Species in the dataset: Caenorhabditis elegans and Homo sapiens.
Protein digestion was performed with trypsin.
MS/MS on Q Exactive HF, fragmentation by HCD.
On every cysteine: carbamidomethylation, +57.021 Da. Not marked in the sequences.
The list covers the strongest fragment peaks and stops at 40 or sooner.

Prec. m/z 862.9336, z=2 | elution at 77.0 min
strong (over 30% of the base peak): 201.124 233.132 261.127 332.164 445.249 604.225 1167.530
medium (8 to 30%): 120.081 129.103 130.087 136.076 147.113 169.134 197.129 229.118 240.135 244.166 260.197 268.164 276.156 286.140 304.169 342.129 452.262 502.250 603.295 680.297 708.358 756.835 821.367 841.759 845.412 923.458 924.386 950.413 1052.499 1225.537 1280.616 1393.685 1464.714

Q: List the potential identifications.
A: M(+15.99)LALIDEPSTGEHAPK
Reliability: firm
Competing matches: none close

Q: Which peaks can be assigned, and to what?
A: 129.103 y1-H2O+; 130.087 y1-NH3+; 147.113 y1+; 197.129 b2-CH4SO+; 233.132 a2+; 244.166 y2+; 261.127 b2+; 268.164 b3-CH4SO+; 304.169 a3+; 332.164 b3+; 342.129 int DEP; 445.249 b4+; 452.262 y4+; 923.458 y9+; 1052.499 y10+; 1167.530 y11+; 1280.616 y12+; 1393.685 y13+
Looks chimeric with: DIGSQFQEAM(+15.99)TPEEK, charge 2, m/z 863.39; its peaks: 229.118 b2+; 276.156 y2+; 286.140 b3+; 502.250 y4+; 603.295 y5+; 821.367 y7+; 950.413 y8+; 1225.537 y10+